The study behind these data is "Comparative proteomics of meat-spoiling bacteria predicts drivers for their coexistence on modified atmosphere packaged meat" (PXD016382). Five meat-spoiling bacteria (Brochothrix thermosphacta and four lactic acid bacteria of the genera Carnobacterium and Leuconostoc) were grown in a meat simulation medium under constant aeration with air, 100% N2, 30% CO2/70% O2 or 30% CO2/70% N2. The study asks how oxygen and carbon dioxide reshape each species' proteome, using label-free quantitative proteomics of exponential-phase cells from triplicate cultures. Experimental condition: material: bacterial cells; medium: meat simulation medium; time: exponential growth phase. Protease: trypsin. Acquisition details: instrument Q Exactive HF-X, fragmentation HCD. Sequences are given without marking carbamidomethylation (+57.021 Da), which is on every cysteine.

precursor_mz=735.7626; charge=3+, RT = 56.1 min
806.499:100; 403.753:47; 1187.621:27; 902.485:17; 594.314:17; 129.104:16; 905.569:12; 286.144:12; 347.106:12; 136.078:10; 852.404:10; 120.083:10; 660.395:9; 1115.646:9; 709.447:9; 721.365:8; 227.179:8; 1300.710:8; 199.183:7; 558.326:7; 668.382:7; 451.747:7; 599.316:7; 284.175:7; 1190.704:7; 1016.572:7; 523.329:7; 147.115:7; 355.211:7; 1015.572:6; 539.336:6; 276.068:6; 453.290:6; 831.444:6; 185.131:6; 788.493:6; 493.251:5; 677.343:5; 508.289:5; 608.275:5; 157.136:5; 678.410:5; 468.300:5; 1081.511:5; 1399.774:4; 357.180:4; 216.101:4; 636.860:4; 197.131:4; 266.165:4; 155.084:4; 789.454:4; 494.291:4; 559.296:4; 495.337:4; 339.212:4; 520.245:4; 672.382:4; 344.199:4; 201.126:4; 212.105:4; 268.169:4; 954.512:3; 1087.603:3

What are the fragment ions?
y1	147.115
y2	284.175
y3	355.211
y4	468.300
y5	539.336
y7	709.447
y8	806.499
y8(2+)	403.753
y9	905.569
y9(2+)	453.290
y12	1190.704
b2	216.101
b3	344.199
b6	668.382
b7	831.444
b8	902.485
b8(2+)	451.747
b9	1015.572
b9(2+)	508.289
b11	1187.621
b11(2+)	594.314
b12	1300.710
b13	1399.774
y1-H2O	129.104
y2-H2O	266.165
int PG	155.084
int AI-CO	157.136
int AI	185.131
int VP	197.131
int PN	212.105
int PGL	268.169
int IGD	286.144
int AIGD	357.180
int PGLALA	523.329
int PNIYA	559.296
int PNIYAI	672.382
Y immonium	136.078
b9+i	1016.572

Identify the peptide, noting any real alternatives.
TNKPNIYAIGDIVPGLALAHK
Posterior probability: 0.99
Other contenders: none

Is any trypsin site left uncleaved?
There are none.

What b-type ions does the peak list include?
b2, b3, b6, b7, b8, b9, b11, b12 and b13.

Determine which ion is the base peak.
The peak at m/z 806.499 is the ion y8, which here means the last 8 residues (PGLALAHK), charge 1+.

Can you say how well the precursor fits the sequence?
Using the theoretical m/z of 735.7512, one obtains an error of +15.5 ppm.